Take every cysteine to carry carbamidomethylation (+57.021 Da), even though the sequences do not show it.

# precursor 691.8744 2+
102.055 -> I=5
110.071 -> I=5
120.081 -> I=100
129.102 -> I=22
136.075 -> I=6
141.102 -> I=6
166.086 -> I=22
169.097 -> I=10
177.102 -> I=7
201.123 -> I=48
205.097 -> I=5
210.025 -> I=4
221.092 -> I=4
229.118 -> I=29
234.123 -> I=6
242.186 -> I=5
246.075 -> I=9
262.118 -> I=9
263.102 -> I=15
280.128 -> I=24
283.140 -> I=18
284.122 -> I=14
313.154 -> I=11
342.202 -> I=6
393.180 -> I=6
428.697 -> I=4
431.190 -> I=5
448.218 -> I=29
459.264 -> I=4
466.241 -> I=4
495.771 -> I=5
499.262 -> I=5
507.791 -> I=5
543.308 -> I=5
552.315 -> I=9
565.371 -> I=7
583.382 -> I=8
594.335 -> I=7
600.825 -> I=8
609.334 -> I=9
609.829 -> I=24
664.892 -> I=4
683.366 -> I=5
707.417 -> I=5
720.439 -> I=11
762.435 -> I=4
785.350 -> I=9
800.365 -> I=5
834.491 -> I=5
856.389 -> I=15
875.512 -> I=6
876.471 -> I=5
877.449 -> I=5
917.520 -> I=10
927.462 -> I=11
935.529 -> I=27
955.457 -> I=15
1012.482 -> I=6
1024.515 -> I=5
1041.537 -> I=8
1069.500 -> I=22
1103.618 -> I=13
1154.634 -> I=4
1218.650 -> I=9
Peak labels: 166.086 [y1+ +F]; 280.128 [y2+ +N]; 448.218 [y4+ +PA]; 800.365 [y8+]; 1041.537 [y10+ +KL]; 1154.634 [y11+ +I]; 229.118 [b2+ +DI]; 342.202 [b3+ +I]; 583.382 [b5+ +KL]; 720.439 [b6+ +H]; 935.529 [b9+ +GGT]; 1103.618 [b11+ +PA]; 552.315 [b11++]; 609.334 [b12++ +N]; 262.118 [y2-H2O+]; 263.102 [y2-NH3+]; 431.190 [y4-NH3+]; 1024.515 [y10-NH3+]; 565.371 [b5-H2O+]; 917.520 [b9-H2O+]; 459.264 [b9-H2O++]; 507.791 [b10-H2O++]; 543.308 [b11-H2O++]; 600.825 [b12-NH3++]; 201.123 [a2+]; 683.366 [prec-NH3++]; 141.102 [internal-PA-CO]; 169.097 [internal-PA]; 242.186 [internal-IK]; 283.140 [internal-PAN]; 110.071 [immonium H]; 120.081 [immonium F]
Candidate peptides:
1. DIIKLHGGTPANF [firm, 99%]
Modified residues: none; Formula: C63H99N17O18; Monoisotopic mass: 1381.7354 Da; Explained intensity: 64%; Bonds covered: 7 of 12; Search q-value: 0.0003; Protein match: Succinate--CoA ligase [ADP-forming] subunit beta, mitochondrial (SUCLA2, Q9P2R7); Protein positions: 333-345; Specificity: one end was not made by the enzyme; Residues the ladder does not order: D1-I2, K4-L5, G7-T9, P10-A11

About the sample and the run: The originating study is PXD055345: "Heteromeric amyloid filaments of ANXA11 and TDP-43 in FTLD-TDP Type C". Species: Homo sapiens. Conditions of this sample: material: prefrontal cortex, sarkosyl-insoluble filament extract; clinical group: FTLD-TDP type C; extract: sarkosyl-insoluble, chymotrypsin digest; fraction: 1. Proteolytic enzyme: chymotrypsin. Note that the data were acquired on Q Exactive Plus with HCD fragmentation.